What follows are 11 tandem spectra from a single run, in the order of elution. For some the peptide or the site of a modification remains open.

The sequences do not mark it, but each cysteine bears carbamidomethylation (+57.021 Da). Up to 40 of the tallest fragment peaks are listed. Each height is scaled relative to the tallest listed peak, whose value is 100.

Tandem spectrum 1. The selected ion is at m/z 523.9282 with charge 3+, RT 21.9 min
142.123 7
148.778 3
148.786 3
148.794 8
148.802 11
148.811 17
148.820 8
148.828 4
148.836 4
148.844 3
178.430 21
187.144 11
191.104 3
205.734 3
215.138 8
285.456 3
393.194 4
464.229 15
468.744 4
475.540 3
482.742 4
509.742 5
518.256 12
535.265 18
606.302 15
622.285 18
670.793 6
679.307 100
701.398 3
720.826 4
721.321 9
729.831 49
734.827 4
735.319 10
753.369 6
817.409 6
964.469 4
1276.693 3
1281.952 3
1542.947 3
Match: KTKNSEEFAAAMSR (prob. 90%)
Labelled peaks:
393.194 y3
464.229 y4
482.742 b8^2+
509.742 b9-NH3^2+
518.256 b9^2+
535.265 y5
606.302 y6
753.369 y7
817.409 b7
964.469 b8

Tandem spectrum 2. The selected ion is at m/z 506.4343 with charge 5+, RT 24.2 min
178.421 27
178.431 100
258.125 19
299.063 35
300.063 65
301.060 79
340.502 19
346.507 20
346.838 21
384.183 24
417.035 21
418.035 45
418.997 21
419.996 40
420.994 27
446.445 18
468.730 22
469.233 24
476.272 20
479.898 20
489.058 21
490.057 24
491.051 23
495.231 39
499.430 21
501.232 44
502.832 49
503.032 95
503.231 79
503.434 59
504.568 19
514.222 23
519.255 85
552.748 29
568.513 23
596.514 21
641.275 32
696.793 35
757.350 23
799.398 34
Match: AWERHSSYSCQVTHEGHTVEK (prob. 90%)
Labelled peaks:
258.125 b2
346.507 y9^3+
346.838 y9^3+ M+1
384.183 b6^2+
468.730 y8^2+
469.233 y8^2+ M+1
476.272 y4
502.832 p-H2O^5+
503.032 p-NH3^5+
503.231 p-NH3^5+ M+1
503.434 p-NH3^5+ M+2
504.568 y13^3+
519.255 y9^2+
552.748 b9^2+
696.793 b11^2+
799.398 y7

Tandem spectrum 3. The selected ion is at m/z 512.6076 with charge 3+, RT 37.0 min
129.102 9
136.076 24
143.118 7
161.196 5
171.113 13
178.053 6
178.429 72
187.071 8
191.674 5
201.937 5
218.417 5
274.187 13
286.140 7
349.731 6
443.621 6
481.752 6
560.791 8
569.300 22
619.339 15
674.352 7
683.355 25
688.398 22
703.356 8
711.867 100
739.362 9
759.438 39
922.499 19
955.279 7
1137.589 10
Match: LGEVNTYAGDLQKK (prob. 90%)
Labelled peaks:
129.102 y1-H2O
136.076 imm Y
143.118 a2
171.113 b2
187.071 int GE
286.140 int GEV
560.791 y10-NH3^2+
569.300 y10^2+
674.352 y12-H2O^2+
683.355 y12^2+
688.398 y6
703.356 y13-NH3^2+
711.867 y13^2+
759.438 y7
922.499 y8
1137.589 y10

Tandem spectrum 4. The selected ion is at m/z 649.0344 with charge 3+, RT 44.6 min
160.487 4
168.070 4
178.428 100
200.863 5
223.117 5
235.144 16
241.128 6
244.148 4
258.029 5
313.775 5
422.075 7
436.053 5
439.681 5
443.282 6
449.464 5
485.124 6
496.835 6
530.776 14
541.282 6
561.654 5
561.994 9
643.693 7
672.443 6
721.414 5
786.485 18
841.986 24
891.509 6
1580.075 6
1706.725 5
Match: YVNKEIQNAVNGVKQIK (prob. 90%)
Labelled peaks:
235.144 a2
443.282 y8^2+
530.776 b9^2+
561.654 y15^3+
561.994 y15^3+ M+1
672.443 y6
786.485 y7
841.986 y15^2+

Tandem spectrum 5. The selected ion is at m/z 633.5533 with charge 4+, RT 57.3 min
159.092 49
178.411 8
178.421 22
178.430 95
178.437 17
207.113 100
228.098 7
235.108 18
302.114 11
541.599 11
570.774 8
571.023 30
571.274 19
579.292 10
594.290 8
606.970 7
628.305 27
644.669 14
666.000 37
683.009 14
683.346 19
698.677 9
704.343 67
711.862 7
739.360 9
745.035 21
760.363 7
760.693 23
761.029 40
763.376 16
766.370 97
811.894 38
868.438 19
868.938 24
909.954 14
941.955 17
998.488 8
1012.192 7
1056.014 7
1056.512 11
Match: AYWDIM(+15.99)ISNHQNSNRYLYAR (prob. 90%)
Labelled peaks:
159.092 imm W
207.113 a2
235.108 b2
302.114 int WD
541.599 y13^3+
579.292 y14^3+
628.305 y15^3+
666.000 y16^3+
704.343 y17^3+
766.370 y18^3+
811.894 y13^2+
868.438 y14^2+
868.938 y14^2+ M+1
909.954 y15-CH4SO^2+
941.955 y15^2+
998.488 y16^2+
1056.014 y17^2+
1056.512 y17^2+ M+1

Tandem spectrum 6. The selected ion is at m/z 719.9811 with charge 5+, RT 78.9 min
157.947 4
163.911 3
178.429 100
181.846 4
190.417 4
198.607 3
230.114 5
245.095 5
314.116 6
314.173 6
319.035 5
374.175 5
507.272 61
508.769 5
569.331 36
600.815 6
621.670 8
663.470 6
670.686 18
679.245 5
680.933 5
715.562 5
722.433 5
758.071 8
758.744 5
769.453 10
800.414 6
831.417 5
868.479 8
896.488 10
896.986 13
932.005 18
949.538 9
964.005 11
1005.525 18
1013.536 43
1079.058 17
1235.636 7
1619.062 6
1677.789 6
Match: AVHKAVLTIDEKGTEAAGAM(+15.99)FLEAIPM(+15.99)SIPPEVK (prob. 90%)
Labelled peaks:
245.095 int PM(+15.99)
314.173 int LEA
507.272 y9^2+
569.331 y5
621.670 b19^3+
670.686 b20^3+
769.453 y7
800.414 b23^3+
896.488 b18^2+
896.986 b18^2+ M+1
932.005 b19^2+
949.538 y9-CH4SO
1005.525 b20^2+
1013.536 y9
1079.058 b21^2+
1235.636 b24^2+

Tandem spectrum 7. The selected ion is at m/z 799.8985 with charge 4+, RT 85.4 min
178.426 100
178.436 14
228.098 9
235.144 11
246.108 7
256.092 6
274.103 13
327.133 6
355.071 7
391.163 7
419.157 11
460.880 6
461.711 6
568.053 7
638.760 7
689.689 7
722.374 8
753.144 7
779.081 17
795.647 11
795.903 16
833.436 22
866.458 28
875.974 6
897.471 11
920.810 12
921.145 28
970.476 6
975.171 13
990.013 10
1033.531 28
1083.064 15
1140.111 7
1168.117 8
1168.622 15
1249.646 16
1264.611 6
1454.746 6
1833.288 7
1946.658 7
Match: DGTYYVYGIVSWGLECGKRPGVYTQVTK (prob. 90%)
Labelled peaks:
246.108 a3
256.092 b3-H2O
274.103 b3
327.133 int YY
419.157 b4-H2O
722.374 y19^3+
779.081 y21^3+
795.647 p-NH3^4+
795.903 p-NH3^4+ M+1
833.436 y22^3+
866.458 y23^3+
920.810 y24^3+
921.145 y24^3+ M+1
975.171 y25^3+
990.013 y17^2+
1033.531 y18^2+
1083.064 y19^2+
1168.117 y21^2+
1168.622 y21^2+ M+1
1249.646 y22^2+

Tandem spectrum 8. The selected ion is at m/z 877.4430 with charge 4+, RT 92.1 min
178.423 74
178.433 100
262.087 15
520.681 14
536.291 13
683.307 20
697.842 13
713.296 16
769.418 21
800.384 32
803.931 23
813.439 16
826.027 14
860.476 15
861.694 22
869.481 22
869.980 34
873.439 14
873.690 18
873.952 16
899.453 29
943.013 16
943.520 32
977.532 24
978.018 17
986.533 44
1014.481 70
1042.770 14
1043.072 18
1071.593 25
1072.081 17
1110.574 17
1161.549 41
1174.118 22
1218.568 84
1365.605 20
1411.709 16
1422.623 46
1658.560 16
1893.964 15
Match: IQKNVKENIQDNISLFSLGM(+15.99)GFDVDYDFLK (prob. 90%)
Labelled peaks:
262.087 int GM(+15.99)G
683.307 y11^2+
769.418 b13^2+
800.384 y6
803.931 b14-H2O^2+
860.476 b15-H2O^2+
869.481 b15^2+
869.980 b15^2+ M+1
899.453 y7
943.013 b16^2+
943.520 b16^2+ M+1
977.532 b17-H2O^2+
978.018 b17-NH3^2+
986.533 b17^2+
1014.481 y8
1043.072 b18^2+
1071.593 b19^2+
1161.549 y9
1218.568 y10
1365.605 y11
1411.709 b25^2+
1422.623 y12

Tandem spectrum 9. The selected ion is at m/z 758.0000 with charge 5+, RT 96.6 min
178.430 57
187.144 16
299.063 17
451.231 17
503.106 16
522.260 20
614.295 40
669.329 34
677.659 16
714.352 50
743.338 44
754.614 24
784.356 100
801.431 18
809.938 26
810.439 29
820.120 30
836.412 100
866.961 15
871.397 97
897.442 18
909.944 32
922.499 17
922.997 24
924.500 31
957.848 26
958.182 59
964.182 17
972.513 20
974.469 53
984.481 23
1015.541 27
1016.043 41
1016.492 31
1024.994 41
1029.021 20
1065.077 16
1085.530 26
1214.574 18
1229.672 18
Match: NIKIPSRFSTPEFTILNTFHIPSFTIDFVEM(+15.99)K (prob. 60%)
Labelled peaks:
522.260 y4
669.329 y5
784.356 y6
809.938 b14^2+
810.439 b14^2+ M+1
897.442 y7
1214.574 y10-H2O
Probably co-isolated: YDKNQDVHSINLPFFETLQEYFER, charge 4, m/z 758.87; its peaks: y3 451.231, y4 614.295, y5 743.338, y6 871.397, y7 984.481, y8 1085.530

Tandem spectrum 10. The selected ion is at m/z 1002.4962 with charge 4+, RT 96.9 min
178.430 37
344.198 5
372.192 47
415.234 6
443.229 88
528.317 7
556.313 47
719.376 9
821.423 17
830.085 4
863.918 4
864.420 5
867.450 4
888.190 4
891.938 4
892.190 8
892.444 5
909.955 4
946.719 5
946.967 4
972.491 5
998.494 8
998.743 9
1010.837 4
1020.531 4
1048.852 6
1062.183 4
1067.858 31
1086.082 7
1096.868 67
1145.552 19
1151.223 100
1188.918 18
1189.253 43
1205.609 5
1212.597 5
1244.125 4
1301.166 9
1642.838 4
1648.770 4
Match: (-17.03)-QLFALYSGNDVTDISDDRFPKPPEIANGYVEHLFR (prob. 90%)
Labelled peaks:
344.198 a3
372.192 b3
415.234 a4
443.229 b4
528.317 a5
556.313 b5
719.376 b6
821.423 y14^2+
867.450 y22^3+
972.491 y25^3+
1010.837 y26^3+
1020.531 y8
1048.852 y27^3+
1067.858 y28^3+
1096.868 y29^3+
1151.223 y30^3+
1188.918 y31^3+
1189.253 y31^3+ M+1
1205.609 y10
1212.597 y32^3+
1244.125 y21^2+

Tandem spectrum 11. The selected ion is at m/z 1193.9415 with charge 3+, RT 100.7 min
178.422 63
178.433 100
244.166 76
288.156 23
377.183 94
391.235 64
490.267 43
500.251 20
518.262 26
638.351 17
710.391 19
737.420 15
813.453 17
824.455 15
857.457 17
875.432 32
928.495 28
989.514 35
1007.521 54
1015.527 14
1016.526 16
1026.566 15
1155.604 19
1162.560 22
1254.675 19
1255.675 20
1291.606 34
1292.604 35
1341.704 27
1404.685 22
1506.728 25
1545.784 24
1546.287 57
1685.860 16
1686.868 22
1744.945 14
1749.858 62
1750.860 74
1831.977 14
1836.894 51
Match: TFQIPGYTVPVVNVEVSPFTIEM(+15.99)SAFGYVFPK (prob. 90%)
Labelled peaks:
244.166 y2
377.183 b3
391.235 y3
490.267 b4
518.262 int PGYTV
638.351 int PVVNVE
710.391 y6
857.457 y7
875.432 y15^2+
928.495 y8
989.514 b9-H2O
1007.521 b9
1015.527 y9
1016.526 y9 M+1
1162.560 y10
1291.606 y11
1292.604 y11 M+1
1404.685 y12
1545.784 y28^2+
1546.287 y28^2+ M+1
1685.860 y15-CH4SO
1686.868 y15-CH4SO M+1
1749.858 y15
1750.860 y15 M+1
1836.894 y16

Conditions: Sample from Homo sapiens. Synovial fluid from rheumatoid arthritis patients was subjected to immunoprecipitation with monoclonal anti-citrullinated protein antibodies (E4, L2, and the non-citrulline-binding mutant E4m) to identify captured proteins. Experimental condition: material: synovial fluid, immunoprecipitated; clinical group: rheumatoid arthritis. Peptides were produced with trypsin as the protease. The measurements used Orbitrap Fusion Lumos as the mass spectrometer and HCD for fragmentation.